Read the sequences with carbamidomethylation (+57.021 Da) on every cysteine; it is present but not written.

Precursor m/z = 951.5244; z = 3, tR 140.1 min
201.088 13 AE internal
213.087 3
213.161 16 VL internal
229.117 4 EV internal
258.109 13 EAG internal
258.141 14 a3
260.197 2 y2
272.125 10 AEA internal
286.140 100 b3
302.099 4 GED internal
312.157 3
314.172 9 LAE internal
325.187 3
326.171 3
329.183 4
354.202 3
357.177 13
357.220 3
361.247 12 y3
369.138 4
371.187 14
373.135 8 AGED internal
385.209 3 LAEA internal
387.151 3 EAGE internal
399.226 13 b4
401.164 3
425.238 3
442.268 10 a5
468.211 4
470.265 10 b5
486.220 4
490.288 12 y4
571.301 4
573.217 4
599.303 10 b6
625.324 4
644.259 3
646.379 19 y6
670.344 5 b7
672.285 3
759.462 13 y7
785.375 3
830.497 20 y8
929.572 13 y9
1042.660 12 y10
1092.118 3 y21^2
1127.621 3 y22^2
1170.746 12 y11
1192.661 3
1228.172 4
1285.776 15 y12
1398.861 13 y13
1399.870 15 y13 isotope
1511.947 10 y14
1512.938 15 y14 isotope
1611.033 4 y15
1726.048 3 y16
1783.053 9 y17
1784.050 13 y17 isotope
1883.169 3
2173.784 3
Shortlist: {"GEVLAEAGEDVGDVLIDKLVALGVETIK": "99%"}
Molecular formula: C126H214N30O44
Calculated mass: 2851.5430 Da
Matched intensity: 83%
Measured neutral mass: 2851.551 Da
Order not fixed by the main ion series: G1-V3, G8-V11, G23-V24, I27-K28

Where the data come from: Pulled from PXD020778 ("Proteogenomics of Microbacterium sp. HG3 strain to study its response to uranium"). In terms of species, the sample is from Microbacterium sp. Sample details: strain: HG3. Proteins were digested with trypsin. Instrument = Q Exactive HF.